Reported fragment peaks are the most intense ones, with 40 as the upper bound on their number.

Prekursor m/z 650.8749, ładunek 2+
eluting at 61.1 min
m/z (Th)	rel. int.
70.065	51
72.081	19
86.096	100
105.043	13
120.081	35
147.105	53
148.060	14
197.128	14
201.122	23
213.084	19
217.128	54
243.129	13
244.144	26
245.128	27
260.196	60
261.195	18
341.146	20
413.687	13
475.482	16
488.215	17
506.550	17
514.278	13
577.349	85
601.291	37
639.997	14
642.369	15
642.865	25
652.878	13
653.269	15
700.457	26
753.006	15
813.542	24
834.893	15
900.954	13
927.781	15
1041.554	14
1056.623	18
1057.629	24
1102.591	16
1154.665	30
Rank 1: FPDQLLLVDLK
Est. probability: 99%
Modifications: none
Formula: C62H101N13O17
Theoretical neutral mass: 1299.7438 Da
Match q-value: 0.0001
Protein: 3-hexulose-6-phosphate synthase (hps1, G4T0K5)
Protein's organism: Methylotuvimicrobium alcaliphilum
Precursor neutral mass: 1299.735 Da
Peak identities: 260.196 (y2 +LK), 700.457 (y6), 813.542 (y7 +L), 1056.623 (y9 +DQ), 577.349 (y10^2 +P), 245.128 (b2 +FP), 488.215 (b4 +DQ), 601.291 (b5 +L), 1041.554 (b9), 1154.665 (b10 +L), 642.369 (precursor-NH3^2), 213.084 (internal PD), 341.146 (internal PDQ), 70.065 (imm(P)), 72.081 (imm(V)), 86.096 (imm(L/I)), 120.081 (imm(F))

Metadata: Organism of origin: Methylotuvimicrobium alcaliphilum 20Z. Batch cultures in 10 ml Pi medium (3% NaCl) under methane:air at 30°C; cells harvested at 24 and 48 h, stored at −80°C; whole-proteome digestion and LC-MS/MS per published protocol; label-free NSAF quantification. The protein sample was treated with trypsin for digestion. Acquired on 6550 iFunnel Q-TOF LC/MS.